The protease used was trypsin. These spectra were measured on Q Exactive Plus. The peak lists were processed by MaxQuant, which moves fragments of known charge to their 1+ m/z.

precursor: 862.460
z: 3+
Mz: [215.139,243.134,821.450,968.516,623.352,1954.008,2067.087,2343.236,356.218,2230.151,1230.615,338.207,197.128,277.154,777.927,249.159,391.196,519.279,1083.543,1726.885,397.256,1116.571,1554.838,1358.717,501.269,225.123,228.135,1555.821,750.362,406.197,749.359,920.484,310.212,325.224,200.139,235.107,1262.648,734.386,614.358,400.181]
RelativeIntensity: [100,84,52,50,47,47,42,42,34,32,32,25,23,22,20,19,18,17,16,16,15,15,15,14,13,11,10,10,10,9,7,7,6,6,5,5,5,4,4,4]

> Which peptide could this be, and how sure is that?
EIIYLNIGDPVKFDFPTPEHIK
Confidence in the match: 99%

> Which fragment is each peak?
197.128  int(PV)
200.139  int(LN-CO)
215.139  a2
225.123  b2-H2O
228.135  int(LN)
243.134  b2
249.159  int(IY-CO)
277.154  int(IY)
325.224  int(PVK)
338.207  b3-H2O
356.218  b3
391.196  int(YLN)
397.256  y3
400.181  int(NIGD)
501.269  b4-H2O
519.279  b4
614.358  b5-H2O
623.352  y5
734.386  int(PVKFDF)
777.927  y13^2
821.450  y7
920.484  y16^2
968.516  y8
1083.543  y9
1230.615  y10
1358.717  y11
1554.838  y13
1726.885  y15
1954.008  y17
2067.087  y18
2230.151  y19
2343.236  y20